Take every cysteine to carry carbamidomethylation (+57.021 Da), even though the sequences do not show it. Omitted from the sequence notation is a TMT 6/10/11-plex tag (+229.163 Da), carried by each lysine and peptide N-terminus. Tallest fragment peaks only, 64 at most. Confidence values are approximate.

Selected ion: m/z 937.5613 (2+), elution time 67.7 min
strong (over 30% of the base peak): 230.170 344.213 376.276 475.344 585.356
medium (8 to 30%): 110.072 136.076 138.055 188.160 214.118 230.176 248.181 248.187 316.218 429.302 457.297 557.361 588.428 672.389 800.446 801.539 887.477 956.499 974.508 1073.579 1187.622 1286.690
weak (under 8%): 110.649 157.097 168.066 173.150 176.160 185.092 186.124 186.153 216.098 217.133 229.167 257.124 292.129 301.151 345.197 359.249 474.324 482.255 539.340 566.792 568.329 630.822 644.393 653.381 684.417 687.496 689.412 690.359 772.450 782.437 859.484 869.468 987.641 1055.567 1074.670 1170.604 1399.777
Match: NLQSQSSVNVIVK (prob. 99%)
Formula: C76[13C]8H146N20[15N]2O25
Precursor error: +2.2 ppm
Backbone bonds with an ion: 12 of 12
Source protein: Dyslexia-associated protein KIAA0319-like protein (KIAA0319L, Q8IZA0)
Protein's organism: Homo sapiens
Observed mass: 1873.108 Da
Residues whose order the peaks leave open: none
Annotated peaks:
m/z 376.276: y1
m/z 475.344: y2
m/z 588.428: y3
m/z 687.496: y4
m/z 801.539: y5
m/z 987.641: y7
m/z 1074.670: y8
m/z 344.213: b1
m/z 457.297: b2
m/z 585.356: b3
m/z 672.389: b4
m/z 800.446: b5
m/z 887.477: b6
m/z 974.508: b7
m/z 1073.579: b8
m/z 1187.622: b9
m/z 1286.690: b10
m/z 1399.777: b11
m/z 359.249: y1-NH3
m/z 568.329: b3-NH3
m/z 782.437: b5-H2O
m/z 869.468: b6-H2O
m/z 956.499: b7-H2O
m/z 1055.567: b8-H2O
m/z 1170.604: b9-NH3
m/z 316.218: a1
m/z 429.302: a2
m/z 557.361: a3
m/z 644.393: a4
m/z 772.450: a5
m/z 859.484: a6
m/z 186.124: internal-VN-CO
m/z 214.118: internal-VN
m/z 216.098: internal-QS
m/z 301.151: internal-SVN
m/z 230.170: whole tag

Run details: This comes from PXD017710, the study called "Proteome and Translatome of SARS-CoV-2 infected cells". The sample was taken from Homo sapiens. Sample details: run type: fraction series; material: cells; fraction: 6. Digestion: trypsin. How were the spectra acquired? On Q Exactive HF, using HCD.